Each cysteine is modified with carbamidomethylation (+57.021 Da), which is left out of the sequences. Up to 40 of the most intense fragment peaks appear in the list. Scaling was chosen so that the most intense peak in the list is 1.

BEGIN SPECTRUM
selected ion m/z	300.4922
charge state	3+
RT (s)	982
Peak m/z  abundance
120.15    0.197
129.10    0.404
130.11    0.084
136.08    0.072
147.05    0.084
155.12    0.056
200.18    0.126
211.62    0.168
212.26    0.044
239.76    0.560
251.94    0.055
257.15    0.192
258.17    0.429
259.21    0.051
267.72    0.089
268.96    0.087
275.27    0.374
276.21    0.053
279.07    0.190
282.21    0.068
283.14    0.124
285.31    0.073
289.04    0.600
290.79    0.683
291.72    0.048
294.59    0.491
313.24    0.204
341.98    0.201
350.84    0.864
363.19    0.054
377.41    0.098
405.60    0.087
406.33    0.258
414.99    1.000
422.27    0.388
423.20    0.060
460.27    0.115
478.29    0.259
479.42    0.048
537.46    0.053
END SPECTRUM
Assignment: AKYDFQK
Match confidence: confident
Modifications: none | Monoisotopic mass: 898.4549 Da | Share of listed intensity explained: 64% | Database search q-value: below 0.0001 | Measured neutral mass: 898.455 Da | Residues whose order the peaks leave open: none
Peak identities: 120.15 is imm(F), 129.10 is y1-18, 136.08 is imm(Y), 147.05 is y1, 200.18 is b2, 211.62 is y3^2+, 239.76 is b4^2+, 257.15 is y2-18, 275.27 is y2, 294.59 is precursor-18^3+, 313.24 is b5^2+, 350.84 is y5^2+, 363.19 is b3, 377.41 is b6^2+, 414.99 is y6^2+, 422.27 is y3, 423.20 is y3 M+1, 460.27 is b4-18, 478.29 is b4, 479.42 is b4 M+1, 537.46 is y4

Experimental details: Biological source: Verticillium longisporum. Sample conditions: strain: Vl43; material: culture supernatant (exoproteome); medium: simulated xylem medium; time: 4 days in test medium after 4 days pre-culture. Digestion protease: trypsin. The instrument was LTQ Orbitrap Velos, and the fragmentation method was CID. Low-resolution MS/MS; allow 0.5 m/z on fragment masses.